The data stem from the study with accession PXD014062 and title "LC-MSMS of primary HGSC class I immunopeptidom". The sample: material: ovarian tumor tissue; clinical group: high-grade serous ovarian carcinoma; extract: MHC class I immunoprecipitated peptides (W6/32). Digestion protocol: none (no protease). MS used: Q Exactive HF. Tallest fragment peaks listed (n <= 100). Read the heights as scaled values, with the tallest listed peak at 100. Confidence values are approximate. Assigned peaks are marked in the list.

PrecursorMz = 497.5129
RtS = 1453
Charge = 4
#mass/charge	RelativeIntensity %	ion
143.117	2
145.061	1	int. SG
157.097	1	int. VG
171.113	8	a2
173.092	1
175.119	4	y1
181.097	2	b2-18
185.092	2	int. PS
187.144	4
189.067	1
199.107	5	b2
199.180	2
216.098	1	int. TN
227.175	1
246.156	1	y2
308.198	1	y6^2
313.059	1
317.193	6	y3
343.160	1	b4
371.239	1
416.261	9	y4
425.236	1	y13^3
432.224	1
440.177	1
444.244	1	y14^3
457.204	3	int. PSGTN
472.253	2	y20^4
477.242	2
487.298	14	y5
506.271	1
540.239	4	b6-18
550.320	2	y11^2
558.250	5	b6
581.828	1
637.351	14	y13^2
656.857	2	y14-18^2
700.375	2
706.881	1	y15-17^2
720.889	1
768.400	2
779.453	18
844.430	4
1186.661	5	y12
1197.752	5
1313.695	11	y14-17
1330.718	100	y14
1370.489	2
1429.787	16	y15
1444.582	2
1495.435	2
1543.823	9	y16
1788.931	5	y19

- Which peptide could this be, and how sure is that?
  TPSGTNVGSSGRSPSKAVAAR, very high